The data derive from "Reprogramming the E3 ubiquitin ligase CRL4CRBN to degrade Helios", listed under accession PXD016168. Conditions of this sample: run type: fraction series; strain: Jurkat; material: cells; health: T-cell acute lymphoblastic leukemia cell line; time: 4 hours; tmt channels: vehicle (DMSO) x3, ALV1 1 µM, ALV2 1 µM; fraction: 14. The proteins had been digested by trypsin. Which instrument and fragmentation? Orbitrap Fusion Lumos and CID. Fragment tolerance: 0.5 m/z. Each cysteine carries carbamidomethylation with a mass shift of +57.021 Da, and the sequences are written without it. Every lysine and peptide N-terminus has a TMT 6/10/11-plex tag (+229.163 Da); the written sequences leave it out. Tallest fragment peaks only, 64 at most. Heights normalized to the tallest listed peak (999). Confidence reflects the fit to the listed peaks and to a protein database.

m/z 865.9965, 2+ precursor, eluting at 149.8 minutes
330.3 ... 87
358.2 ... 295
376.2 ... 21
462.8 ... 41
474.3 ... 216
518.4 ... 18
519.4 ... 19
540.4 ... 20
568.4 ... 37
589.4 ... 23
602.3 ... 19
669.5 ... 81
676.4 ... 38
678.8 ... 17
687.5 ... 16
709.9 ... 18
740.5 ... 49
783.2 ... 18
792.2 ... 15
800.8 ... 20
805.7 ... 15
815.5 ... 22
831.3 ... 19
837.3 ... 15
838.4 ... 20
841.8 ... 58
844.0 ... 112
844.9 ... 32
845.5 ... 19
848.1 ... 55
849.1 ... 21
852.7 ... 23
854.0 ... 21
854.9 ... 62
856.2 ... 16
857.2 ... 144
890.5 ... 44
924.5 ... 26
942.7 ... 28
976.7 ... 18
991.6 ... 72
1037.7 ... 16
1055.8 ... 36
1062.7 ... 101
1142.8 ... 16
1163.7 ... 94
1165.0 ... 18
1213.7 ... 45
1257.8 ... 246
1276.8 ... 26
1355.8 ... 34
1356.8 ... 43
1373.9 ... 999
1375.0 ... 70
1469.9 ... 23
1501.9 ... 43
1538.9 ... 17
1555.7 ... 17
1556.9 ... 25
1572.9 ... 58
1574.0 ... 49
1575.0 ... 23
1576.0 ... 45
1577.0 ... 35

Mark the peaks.
- 474.3: y4
- 589.4: y5 +D
- 676.4: y6 +S
- 890.5: y8 +TL
- 991.6: y9 +T
- 1062.7: y10 +A
- 1163.7: y11 +T
- 1276.8: y12 +L
- 1373.9: y13 +P
- 358.2: b1 +Q
- 568.4: b3 +PL
- 669.5: b4 +T
- 740.5: b5 +A
- 942.7: b7 +TT
- 1055.8: b8 +L
- 1142.8: b9 +S
- 1257.8: b10 +D
- 1469.9: b12 +VL
- 1556.9: b13 +S
- 1355.8: y13-H2O
- 924.5: b7-H2O
- 1037.7: b8-H2O
- 1538.9: b13-H2O
- 330.3: a1
- 540.4: a3
- 857.2: precursor-H2O++
- 1375.0: y13 isotope

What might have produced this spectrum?
QPLTATTLSDVLSR
Estimated probability: 0.99
Competing matches: n/a

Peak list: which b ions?
b1, b3, b4, b5, b7, b8, b9, b10, b12 and b13.

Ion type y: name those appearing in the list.
y4, y5, y6, y8, y9, y10, y11, y12 and y13.

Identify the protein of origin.
Protein furry homolog-like (FRYL, O94915), residues 1838 to 1851.